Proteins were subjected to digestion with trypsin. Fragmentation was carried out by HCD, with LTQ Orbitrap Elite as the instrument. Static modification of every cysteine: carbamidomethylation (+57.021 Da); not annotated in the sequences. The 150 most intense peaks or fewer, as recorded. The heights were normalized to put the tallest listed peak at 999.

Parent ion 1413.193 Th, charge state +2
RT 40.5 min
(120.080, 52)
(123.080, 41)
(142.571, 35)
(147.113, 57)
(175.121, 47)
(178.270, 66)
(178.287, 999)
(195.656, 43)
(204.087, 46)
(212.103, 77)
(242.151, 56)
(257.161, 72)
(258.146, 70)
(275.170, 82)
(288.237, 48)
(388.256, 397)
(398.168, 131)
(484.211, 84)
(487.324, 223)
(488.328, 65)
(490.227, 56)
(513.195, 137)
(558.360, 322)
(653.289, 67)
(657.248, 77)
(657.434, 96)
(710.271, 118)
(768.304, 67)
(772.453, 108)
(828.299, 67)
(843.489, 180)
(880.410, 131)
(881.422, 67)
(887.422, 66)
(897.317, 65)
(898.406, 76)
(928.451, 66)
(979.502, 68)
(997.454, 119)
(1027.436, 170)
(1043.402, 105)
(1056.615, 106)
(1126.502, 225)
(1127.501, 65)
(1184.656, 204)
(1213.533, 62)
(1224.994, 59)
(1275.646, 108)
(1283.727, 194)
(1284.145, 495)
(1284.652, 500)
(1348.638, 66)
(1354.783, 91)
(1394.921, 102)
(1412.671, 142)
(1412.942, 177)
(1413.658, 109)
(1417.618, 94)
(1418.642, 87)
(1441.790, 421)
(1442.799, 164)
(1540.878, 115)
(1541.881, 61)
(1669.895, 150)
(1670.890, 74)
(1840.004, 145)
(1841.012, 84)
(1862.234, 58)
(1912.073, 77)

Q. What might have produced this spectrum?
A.
* [+42.0106]-SEPGGGEDGSAGLEVSAVQNVADVAVLQK (confidence 99%)

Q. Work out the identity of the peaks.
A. 147.113 = y1+; 275.170 = y2+; 388.256 = y3+; 487.324 = y4+; 558.360 = y5+; 657.434 = y6+; 772.453 = y7+; 843.489 = y8+; 1056.615 = y10+; 1184.656 = y11+; 1283.727 = y12+; 1354.783 = y13+; 1441.790 = y14+; 1540.878 = y15+; 1669.895 = y16+; 1840.004 = y18+; 1284.145 = y27++; 828.299 = b9+; 1043.402 = b12+; 257.161 = y2-H2O+; 258.146 = y2-NH3+; 1275.646 = y27-NH3++; 897.317 = b10-H2O+; 212.103 = int PGG; 242.151 = int LQ; 398.168 = int PGGGE; 513.195 = int PGGGED; 488.328 = y4+ M+1; 1284.652 = y27++ M+1; 1442.799 = y14+ M+1; 1541.881 = y15+ M+1; 1670.890 = y16+ M+1; 1841.012 = y18+ M+1

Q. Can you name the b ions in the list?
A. b9 and b12.

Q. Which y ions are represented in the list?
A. y1, y2, y3, y4, y5, y6, y7, y8, y10, y11, y12, y13, y14, y15, y16, y18 and y27.

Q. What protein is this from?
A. Cytoplasmic dynein 1 heavy chain 1 (Dync1h1, Q9JHU4), residues 2 to 30 (shared; other genes: 1).

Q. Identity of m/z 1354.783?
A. The identity of the m/z 1354.783 peak is y13+: the last 13 residues (AVQNVADVAVLQK), charge 1+.